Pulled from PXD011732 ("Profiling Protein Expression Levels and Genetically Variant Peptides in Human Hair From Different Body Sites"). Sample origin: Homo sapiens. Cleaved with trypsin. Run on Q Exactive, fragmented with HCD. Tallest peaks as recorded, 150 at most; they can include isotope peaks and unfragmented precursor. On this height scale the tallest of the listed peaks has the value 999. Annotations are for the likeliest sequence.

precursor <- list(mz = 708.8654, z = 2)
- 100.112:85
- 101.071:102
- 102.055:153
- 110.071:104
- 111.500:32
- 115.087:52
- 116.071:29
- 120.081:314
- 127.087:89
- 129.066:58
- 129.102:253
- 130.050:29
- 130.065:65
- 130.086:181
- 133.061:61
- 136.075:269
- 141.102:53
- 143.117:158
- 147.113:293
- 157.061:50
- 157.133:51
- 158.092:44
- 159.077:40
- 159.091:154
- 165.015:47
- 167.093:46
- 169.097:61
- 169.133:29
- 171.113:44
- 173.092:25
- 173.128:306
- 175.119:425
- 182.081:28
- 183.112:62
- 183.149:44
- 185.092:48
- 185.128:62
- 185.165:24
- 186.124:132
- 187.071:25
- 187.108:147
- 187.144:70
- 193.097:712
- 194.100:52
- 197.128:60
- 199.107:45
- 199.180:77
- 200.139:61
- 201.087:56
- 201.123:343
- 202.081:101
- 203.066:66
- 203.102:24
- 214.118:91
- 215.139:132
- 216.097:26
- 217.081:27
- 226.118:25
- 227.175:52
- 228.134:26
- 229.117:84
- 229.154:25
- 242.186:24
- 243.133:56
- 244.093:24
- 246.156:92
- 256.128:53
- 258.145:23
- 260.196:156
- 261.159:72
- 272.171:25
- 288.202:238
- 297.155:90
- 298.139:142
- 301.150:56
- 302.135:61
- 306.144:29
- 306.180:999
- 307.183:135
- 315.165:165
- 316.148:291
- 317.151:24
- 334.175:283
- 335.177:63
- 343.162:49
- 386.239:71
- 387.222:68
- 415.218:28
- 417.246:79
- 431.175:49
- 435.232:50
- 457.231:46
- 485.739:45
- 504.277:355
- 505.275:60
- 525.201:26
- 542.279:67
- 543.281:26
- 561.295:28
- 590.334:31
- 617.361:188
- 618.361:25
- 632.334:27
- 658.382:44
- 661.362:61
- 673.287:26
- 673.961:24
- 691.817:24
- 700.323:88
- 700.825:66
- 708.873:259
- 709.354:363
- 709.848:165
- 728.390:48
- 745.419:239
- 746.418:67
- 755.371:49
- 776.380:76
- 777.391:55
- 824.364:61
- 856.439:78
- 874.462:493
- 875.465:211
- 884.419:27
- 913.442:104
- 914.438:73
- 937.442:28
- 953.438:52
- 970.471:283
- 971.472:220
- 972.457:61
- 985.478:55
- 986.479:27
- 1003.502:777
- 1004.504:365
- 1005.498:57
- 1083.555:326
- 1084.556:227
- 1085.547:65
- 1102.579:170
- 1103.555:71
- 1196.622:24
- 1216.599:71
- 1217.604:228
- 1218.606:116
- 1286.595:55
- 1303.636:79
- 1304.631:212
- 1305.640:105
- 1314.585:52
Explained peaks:
y1 147.113
y2 260.196
y5 590.334
y6 661.362
y7 776.380
y8 913.442
y8^2 457.231
y9 970.471
y9^2 485.739
y10 1083.555
y10^2 542.279
y11 1196.622
b2 334.175
b4 504.277
b8 884.419
y1-H2O 129.102
y1-NH3 130.086
y2-H2O 242.186
b9-H2O 953.438
a1 193.097
a2 306.180
int AGS 216.097
int DAG 244.093
imm. H 110.071
imm. Y 136.075
imm. W 159.091
a1 iso1 194.100
a2 iso1 307.183
b2 iso1 335.177
b4 iso1 505.275
y8 iso1 914.438
y9 iso1 971.472
y10 iso1 1084.556
Likeliest peptide: [Carbamidomethyl]-YIIGHDAGSWLK
ID confidence: 70%
Other candidates: something else (prob. 30%)